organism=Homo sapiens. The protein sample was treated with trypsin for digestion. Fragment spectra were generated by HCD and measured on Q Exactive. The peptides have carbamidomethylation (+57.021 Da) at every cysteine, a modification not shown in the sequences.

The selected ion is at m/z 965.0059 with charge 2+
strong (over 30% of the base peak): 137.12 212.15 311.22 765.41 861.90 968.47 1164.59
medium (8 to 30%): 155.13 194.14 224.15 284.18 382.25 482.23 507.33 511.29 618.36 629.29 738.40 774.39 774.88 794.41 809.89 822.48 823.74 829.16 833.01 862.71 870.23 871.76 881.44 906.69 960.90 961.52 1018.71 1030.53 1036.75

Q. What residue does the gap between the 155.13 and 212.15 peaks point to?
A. The match is glycine (G): gap 57.02, residue mass 57.02.

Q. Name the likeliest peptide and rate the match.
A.
  K(+8.01)FSK(+8.01)EEPVSSGPEEAVGK(+8.01) (prob. 0.99)

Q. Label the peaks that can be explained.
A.
y1-H2O: 137.12
y1: 155.13
y2-H2O: 194.14
y2: 212.15
internal SK(+8.01): 224.15
b2: 284.18
y3: 311.22
y4: 382.25
internal SK(+8.01)EE: 482.23
b4: 507.33
y5: 511.29
b5-H2O: 618.36
b6: 765.41
b14^2+: 774.39
y8: 794.41
b15^2+: 809.89
y9: 881.44
b8: 961.52
y10: 968.47
y12: 1164.59

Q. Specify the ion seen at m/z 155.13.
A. m/z 155.13 represents y1, namely the last residue (K), charge 1+.

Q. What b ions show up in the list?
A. b2, b4, b6, b8, b14 and b15.

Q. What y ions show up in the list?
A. y1, y2, y3, y4, y5, y8, y9, y10 and y12.

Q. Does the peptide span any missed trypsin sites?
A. It has none.